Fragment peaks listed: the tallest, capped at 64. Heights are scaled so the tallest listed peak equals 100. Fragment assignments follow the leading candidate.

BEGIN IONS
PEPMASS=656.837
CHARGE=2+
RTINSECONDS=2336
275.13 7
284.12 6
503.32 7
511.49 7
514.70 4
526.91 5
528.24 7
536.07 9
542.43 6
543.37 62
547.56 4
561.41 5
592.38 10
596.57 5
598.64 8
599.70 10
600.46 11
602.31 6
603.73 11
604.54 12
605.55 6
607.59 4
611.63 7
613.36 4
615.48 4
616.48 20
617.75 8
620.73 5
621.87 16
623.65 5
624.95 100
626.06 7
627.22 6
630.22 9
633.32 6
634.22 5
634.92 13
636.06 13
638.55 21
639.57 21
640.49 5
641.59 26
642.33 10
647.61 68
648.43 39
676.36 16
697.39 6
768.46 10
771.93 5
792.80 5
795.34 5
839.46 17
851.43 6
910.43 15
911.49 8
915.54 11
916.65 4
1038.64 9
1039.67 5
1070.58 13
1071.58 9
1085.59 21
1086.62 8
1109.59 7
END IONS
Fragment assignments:
275.13 y3
503.32 y5
528.24 b5-NH3
543.37 y10++
616.48 b6
647.61 parent-H2O++
697.39 y6
768.46 y7
915.54 y8
916.65 y8 isotope
1038.64 b9
1039.67 b9 isotope
1085.59 y10
1086.62 y10 isotope
1109.59 b10
Matches: {"NIGIM[Oxidation]AH[Carbamidomethyl]IDAGK": 0.85}
Modifications: oxidation on M5 and carbamidomethylation on H7
Chemical formula: C55H93N17O18S
Explained intensity: 31%
Bond coverage: 7 of 11
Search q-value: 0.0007
Protein match: Elongation factor G (fusA, A6QEJ9)
Neutral mass: 1311.659 Da
Residues the ladder does not order: N1-I2, G3-I4, I8-D9, G11-K12

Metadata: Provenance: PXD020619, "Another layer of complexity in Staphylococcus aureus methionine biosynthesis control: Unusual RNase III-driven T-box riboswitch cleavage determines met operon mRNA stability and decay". In terms of species, the sample is from Staphylococcus aureus subsp. aureus str. Newman. Conditions of this sample: strain: Newman; material: cells; medium: chemically defined medium without methionine; treatment: methionine addition after methionine deprivation; dose: 10 mM methionine; time: 60 min after methionine addition; method: Orbitrap Elite, label-free. The protease here was trypsin. Peptides were fragmented with CID. Fragments were measured at unit resolution, so match them within 0.5 m/z.